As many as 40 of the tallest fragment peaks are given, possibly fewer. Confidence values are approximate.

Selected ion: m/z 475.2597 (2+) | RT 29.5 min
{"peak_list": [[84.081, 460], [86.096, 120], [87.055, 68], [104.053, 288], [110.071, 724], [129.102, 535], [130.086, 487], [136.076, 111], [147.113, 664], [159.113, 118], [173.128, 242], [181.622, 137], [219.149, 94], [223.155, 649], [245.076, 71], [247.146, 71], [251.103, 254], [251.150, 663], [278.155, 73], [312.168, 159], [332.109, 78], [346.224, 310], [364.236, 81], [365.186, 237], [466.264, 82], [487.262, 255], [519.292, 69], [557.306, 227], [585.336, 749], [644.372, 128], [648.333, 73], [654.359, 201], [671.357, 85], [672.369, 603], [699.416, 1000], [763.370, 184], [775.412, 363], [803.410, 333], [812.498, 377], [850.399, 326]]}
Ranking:
* SIRLDSMK	probable, 90%
Chemical formula: C39H72N12O13S | Calculated mass: 948.5063 Da | Intensity explained: 47% | Bond coverage: 3 of 7 | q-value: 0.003 | Precursor neutral mass: 948.505 Da | Order not fixed by the main ion series: S1-D5
Marked peaks:
imm. K-NH3: 84.081
imm. L/I: 86.096
imm. M: 104.053
y1-H2O: 129.102
y1-NH3: 130.086
y1: 147.113
a2: 173.128
y2: 278.155
y3: 365.186
b5: 585.336
a6: 644.372
b6-H2O: 654.359
b6: 672.369
a7: 775.412
b7: 803.410

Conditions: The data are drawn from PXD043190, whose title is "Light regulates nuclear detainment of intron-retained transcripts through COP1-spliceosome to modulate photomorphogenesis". The sample material stems from Arabidopsis thaliana. Sample details: genotype: DCS1 overexpression (YFP tag); treatment: immunoprecipitation bait DCS1 (YFP tag). Cleavage enzyme: trypsin. Fragment spectra were generated by HCD and measured on Orbitrap Fusion.